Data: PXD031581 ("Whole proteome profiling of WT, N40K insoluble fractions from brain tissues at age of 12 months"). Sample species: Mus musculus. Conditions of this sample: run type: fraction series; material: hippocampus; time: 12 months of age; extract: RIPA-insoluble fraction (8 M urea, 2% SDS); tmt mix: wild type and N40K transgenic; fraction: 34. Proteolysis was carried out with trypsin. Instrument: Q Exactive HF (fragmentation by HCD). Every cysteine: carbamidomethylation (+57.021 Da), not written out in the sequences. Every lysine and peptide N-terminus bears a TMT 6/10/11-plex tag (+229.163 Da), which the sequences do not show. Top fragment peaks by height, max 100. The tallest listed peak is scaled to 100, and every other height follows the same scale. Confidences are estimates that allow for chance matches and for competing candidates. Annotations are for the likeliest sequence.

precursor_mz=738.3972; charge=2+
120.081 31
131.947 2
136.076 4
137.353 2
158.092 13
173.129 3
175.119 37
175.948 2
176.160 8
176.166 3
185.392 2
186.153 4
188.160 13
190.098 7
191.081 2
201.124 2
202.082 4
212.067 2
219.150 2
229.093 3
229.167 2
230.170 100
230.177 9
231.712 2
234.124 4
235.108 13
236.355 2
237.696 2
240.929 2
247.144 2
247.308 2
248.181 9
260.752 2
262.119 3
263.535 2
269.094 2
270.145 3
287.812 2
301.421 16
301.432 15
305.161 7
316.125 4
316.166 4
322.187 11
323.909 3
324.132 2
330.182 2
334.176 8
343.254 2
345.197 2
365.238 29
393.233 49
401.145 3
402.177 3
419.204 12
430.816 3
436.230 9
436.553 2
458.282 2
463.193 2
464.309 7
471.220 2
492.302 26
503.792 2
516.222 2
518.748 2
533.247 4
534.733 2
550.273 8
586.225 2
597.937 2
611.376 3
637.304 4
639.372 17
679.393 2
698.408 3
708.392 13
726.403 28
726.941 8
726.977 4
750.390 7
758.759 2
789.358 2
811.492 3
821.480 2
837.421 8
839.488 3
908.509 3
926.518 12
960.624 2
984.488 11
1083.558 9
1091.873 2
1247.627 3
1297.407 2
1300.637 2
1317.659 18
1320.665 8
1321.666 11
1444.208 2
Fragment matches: 175.119 [y(1) +R], 322.187 [y(2) +F], 436.230 [y(3) +N], 550.273 [y(4) +N], 637.304 [y(5) +S], 750.390 [y(6) +I], 837.421 [y(7) +S], 984.488 [y(8) +F], 1083.558 [y(9) +V], 393.233 [b(1) +Y], 492.302 [b(2) +V], 639.372 [b(3) +F], 726.403 [b(4) +S], 839.488 [b(5) +I], 926.518 [b(6) +S], 158.092 [y(1)-NH3], 305.161 [y(2)-NH3], 419.204 [y(3)-NH3], 533.247 [y(4)-NH3], 708.392 [b(4)-H2O], 821.480 [b(5)-H2O], 908.509 [b(6)-H2O], 365.238 [a(1)], 464.309 [a(2)], 611.376 [a(3)], 698.408 [a(4)], 811.492 [a(5)], 173.129 [int. SI-CO], 201.124 [int. SI], 202.082 [int. SN], 219.150 [int. VF-CO], 229.093 [int. NN], 234.124 [int. NF-CO], 235.108 [int. FS], 247.144 [int. VF], 262.119 [int. NF], 316.125 [int. SNN], 316.166 [int. VFS-H2O], 334.176 [int. VFS], 463.193 [int. SNNF], 120.081 [imm(F)], 136.076 [imm(Y)], 230.170 [tag ion]
Leading candidate: YVFSISNNFR
Assignment confidence: 99%
Chemical formula: C66[13C]4H103N16[15N]O18; Calculated mass: 1474.7772 Da; Mass error: +1.8 ppm; Explained intensity: 70%; Protein: Alpha-N-acetylneuraminate alpha-2,8-sialyltransferase ST8SIA3 (St8sia3, Q64689); Residues: 136-145; Species: Mus musculus; Observed mass: 1474.780 Da